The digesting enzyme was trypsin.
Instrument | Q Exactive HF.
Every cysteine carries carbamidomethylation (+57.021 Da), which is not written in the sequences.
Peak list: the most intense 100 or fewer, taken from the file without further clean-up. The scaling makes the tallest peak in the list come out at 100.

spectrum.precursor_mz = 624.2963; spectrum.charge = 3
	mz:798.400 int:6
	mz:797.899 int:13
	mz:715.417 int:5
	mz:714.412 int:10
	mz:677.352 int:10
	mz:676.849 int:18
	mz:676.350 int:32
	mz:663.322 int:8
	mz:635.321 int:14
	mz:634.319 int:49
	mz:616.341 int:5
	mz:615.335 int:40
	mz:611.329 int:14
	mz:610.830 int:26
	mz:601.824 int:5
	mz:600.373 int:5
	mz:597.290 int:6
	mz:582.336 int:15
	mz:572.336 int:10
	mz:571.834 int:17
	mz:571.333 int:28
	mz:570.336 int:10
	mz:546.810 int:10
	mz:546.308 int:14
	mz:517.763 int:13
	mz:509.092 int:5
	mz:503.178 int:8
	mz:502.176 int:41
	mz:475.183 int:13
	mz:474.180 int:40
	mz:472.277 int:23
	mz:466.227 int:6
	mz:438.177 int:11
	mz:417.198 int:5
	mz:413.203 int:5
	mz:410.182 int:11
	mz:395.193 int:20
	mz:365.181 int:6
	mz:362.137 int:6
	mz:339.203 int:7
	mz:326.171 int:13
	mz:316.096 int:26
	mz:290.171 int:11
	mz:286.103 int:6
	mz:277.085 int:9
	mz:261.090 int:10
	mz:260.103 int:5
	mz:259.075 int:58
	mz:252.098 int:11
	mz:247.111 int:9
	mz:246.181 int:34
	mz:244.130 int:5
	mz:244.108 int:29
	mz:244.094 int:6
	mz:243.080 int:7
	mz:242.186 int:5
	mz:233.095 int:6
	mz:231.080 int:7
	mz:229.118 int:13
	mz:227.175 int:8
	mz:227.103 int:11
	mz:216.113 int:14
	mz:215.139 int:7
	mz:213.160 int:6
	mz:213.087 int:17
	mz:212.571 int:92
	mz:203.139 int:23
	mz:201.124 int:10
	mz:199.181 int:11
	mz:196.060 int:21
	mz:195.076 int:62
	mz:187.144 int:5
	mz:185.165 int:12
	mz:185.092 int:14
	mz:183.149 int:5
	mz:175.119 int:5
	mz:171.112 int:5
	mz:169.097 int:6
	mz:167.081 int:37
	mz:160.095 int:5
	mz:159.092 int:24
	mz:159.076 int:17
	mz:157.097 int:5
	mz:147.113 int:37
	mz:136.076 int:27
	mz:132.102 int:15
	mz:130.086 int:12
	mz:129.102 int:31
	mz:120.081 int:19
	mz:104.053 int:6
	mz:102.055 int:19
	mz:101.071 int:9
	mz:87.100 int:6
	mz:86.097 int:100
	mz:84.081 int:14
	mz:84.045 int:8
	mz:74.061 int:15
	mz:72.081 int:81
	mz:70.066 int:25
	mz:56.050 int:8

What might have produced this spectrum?
EM(ox)GWMETYLNKPEVK, 99%

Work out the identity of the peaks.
{"147.113": "y1 +K", "74.061": "y1++", "246.181": "y2 +V", "472.277": "y4 +PE", "600.373": "y5 +K", "714.412": "y6 +N", "546.308": "y9++ +TYL", "610.830": "y10++ +E", "676.350": "y11++ +M", "797.899": "y13++ +GW", "277.085": "b2 +EM(ox)", "129.102": "y1-H2O", "130.086": "y1-NH3", "601.824": "y10-H2O++", "213.087": "b2-CH4SO", "259.075": "b2-H2O", "316.096": "b3-H2O", "502.176": "b4-H2O", "102.055": "a1", "201.124": "internal EV-CO", "216.113": "internal GW-CO", "227.103": "internal PE", "229.118": "internal EV", "233.095": "internal ME-CO", "243.080": "internal ME-H2O", "244.108": "internal GW", "261.090": "internal ME", "326.171": "internal PEV", "362.137": "internal MET", "70.066": "Imm-P", "72.081": "Imm-V", "84.045": "Imm-E-H2O", "84.081": "Imm-K-NH3", "86.097": "Imm-L/I", "104.053": "Imm-M", "136.076": "Imm-Y", "159.092": "Imm-W", "87.100": "Imm-L/I M+1", "160.095": "Imm-W M+1", "503.178": "b4-H2O M+1", "546.810": "y9++ M+1", "611.329": "y10++ M+1", "676.849": "y11++ M+1", "677.352": "y11++ M+2", "715.417": "y6 M+1", "798.400": "y13++ M+1"}

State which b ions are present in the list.
b2.

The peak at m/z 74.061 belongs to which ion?
It is y1++ at m/z 74.061: the last residue (K), charge 2+.

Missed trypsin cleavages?
Missed sites: 0.

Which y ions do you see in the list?
y1, y2, y4, y5, y6, y9, y10, y11 and y13.